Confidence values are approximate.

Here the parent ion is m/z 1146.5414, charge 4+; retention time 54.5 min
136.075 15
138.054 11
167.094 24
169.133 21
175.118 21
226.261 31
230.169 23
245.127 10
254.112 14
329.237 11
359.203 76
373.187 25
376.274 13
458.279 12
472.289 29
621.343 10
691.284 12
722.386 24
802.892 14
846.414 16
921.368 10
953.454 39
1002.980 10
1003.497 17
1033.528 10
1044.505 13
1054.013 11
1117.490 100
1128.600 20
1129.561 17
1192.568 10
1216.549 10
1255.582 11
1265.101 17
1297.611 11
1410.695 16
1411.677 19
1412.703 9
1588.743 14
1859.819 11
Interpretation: [TMT6plex]-VEYTPYEEGLH[Carbamidomethyl]SVDVTYDGSPVPSSPFQVPVTEGC[Carbamidomethyl]DPSR, 0.90
Mass error: +0.9 ppm
Intensity explained: 65%
From protein: Filamin-A (FLNA, P21333)
Taxon: Homo sapiens
Neutral mass: 4582.136 Da
Residues the ladder does not order: Y6-G9, V13-D14, T16-D18, G19-S25, P26-Q28, P30-V31, T32-E33, G34-D36, P37-S38
Fragment annotation: 136.075 is immonium Y; 175.118 is y1; 230.169 is cleaved tag; 245.127 is y2-NH3; 329.237 is b1; 359.203 is y3; 373.187 is int(PFQ); 458.279 is b2; 621.343 is b3; 691.284 is y6; 722.386 is b4; 802.892 is b11^2; 846.414 is b12^2; 921.368 is y8; 953.454 is b14^2; 1002.980 is b15^2; 1044.505 is b16-H2O^2; 1117.490 is y10; 1192.568 is b18^2; 1216.549 is y11; 1255.582 is y34^3; 1297.611 is b9; 1410.695 is b10; 1588.743 is y14

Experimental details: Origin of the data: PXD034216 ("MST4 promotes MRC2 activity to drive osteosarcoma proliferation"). Organism(s): Homo sapiens. Recorded for this sample: strain: SaOS-2; material: osteosarcoma cells; tmt mix: MST4 overexpression and empty vector control, three replicates each. Proteolytic enzyme: trypsin. Fragment spectra were generated by HCD and measured on Orbitrap Fusion.